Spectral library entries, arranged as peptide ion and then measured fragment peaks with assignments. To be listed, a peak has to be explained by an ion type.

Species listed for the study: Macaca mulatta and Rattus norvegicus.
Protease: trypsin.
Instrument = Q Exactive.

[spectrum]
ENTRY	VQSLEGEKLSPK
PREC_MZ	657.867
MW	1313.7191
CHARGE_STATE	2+
101.071 = 38 immonium Q, 102.055 = 17 immonium E, 129.102 = 76 y1-18, 130.086 = 12 y1-17, 147.113 = 52 y1,
211.107 = 35 b2-17, 228.134 = 99 b2, 244.164 = 61 y2, 315.165 = 42 b3, 331.196 = 23 y3,
572.379 = 15 y5, 758.433 = 57 y7, 887.472 = 42 y8, 1000.559 = 21 y9, 1087.602 = 100 y10
Estimated confidence: confident

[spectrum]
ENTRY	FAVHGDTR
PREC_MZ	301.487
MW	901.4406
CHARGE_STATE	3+
72.081 = 8 immonium V, 110.071 = 22 immonium H, 120.081 = 100 immonium F, 143.118 = 12 AV-28 internal, 171.112 = 2 AV internal,
175.118 = 4 y1, 191.117 = 4 a2, 237.133 = 3 VH internal, 276.166 = 40 y2, 293.139 = 31 y5^2,
308.169 = 3 AVH internal, 310.113 = 10 HGD internal, 342.674 = 2 y6^2, 378.192 = 3 y7^2, 448.214 = 14 y4,
585.272 = 10 y5
Estimated confidence: confident

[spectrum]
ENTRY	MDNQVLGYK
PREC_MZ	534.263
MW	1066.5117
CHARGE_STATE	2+
84.045 = 4 immonium Q-17, 84.081 = 20 immonium K-17, 86.097 = 24 immonium L/I, 87.056 = 10 immonium N, 101.071 = 6 immonium Q,
104.053 = 100 immonium M, 129.102 = 27 y1-18, 130.086 = 13 y1-17, 136.075 = 13 immonium Y, 147.113 = 27 y1,
219.079 = 19 a2, 230.076 = 4 DN internal, 243.108 = 12 NQ internal, 247.074 = 17 b2, 270.179 = 2 VLG internal,
310.175 = 10 y2, 342.174 = 8 NQV internal, 358.136 = 9 DNQ internal, 361.116 = 5 b3, 367.197 = 37 y3,
457.204 = 8 DNQV internal, 480.281 = 42 y4, 489.172 = 5 b4, 579.349 = 22 y5, 588.245 = 2 b5,
690.381 = 4 y6-17, 707.410 = 8 y6, 804.418 = 5 y7-17, 821.448 = 24 y7, 919.451 = 9 y8-17,
936.475 = 28 y8
Estimated confidence: confident

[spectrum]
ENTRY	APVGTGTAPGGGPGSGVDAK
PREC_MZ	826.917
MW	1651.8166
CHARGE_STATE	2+
129.102 = 36 y1-18, 130.086 = 9 y1-17, 141.101 = 9 a2, 147.113 = 25 y1, 155.081 = 9 PG internal,
169.097 = 34 b2, 218.149 = 12 y2, 268.164 = 8 b3, 325.187 = 10 b4, 333.176 = 8 y3,
637.328 = 25 b8-18, 655.338 = 8 b8, 730.368 = 20 y8, 901.437 = 9 y11, 998.490 = 100 y12,
1227.592 = 10 y15, 1385.655 = 12 y17, 1484.733 = 9 y18
Estimated confidence: confident